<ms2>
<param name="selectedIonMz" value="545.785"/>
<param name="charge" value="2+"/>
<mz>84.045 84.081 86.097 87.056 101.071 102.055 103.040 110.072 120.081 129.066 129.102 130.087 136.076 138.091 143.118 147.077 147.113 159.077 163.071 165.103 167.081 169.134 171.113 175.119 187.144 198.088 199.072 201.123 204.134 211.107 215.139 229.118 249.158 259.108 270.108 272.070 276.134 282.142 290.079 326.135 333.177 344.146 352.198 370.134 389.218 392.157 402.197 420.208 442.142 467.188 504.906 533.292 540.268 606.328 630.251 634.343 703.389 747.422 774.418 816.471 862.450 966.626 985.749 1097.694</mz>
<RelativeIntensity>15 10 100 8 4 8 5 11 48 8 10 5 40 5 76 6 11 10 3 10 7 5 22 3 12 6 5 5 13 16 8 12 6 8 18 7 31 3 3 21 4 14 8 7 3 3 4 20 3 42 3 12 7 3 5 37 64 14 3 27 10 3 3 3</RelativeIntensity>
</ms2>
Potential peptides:
1. [+27.9949]-VTDLTLSEGK (80%)
2. VT[+27.9949]DLTLSEGK (10%)
Protein: Hypothetical lipoprotein (Fjoh_0405, A5FMX3); Protein positions: 87-96; Protein's organism: Flavobacterium johnsoniae
Fragment ions under the best match: 147.11 y(1); 204.13 y(2); 333.18 y(3); 420.21 y(4); 533.29 y(5); 634.34 y(6); 747.42 y(7); 862.45 y(8); 229.12 b(2); 344.15 b(3); 129.10 y(1)-H2O; 130.09 y(1)-NH3; 402.20 y(4)-H2O; 211.11 b(2)-H2O; 326.14 b(3)-H2O; 540.27 b(5)-H2O; 201.12 a(2); 84.05 E-H2O immonium; 84.08 K-NH3 immonium; 86.10 L/I immonium; 102.06 E immonium

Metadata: Sampled organism(s): Flavobacterium johnsoniae. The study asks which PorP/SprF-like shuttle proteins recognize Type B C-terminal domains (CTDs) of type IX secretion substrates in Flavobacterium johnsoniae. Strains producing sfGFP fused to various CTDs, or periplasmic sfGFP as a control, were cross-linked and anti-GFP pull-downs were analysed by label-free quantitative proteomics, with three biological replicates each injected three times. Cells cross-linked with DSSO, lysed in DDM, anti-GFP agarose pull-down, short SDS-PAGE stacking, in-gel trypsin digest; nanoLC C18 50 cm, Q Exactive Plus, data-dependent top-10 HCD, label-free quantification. Experimental condition: strain: CJ1827 (streptomycin-resistant derivative of ATCC 17061); material: cell lysate; medium: Casitone Yeast Extract (CYE); extract: anti-GFP co-immunoprecipitation after DSSO cross-linking. Digestion of the proteins employed trypsin. Mass spectrometer: Q Exactive Plus. Fragments with a clear isotope pattern were recalculated as singly charged ions.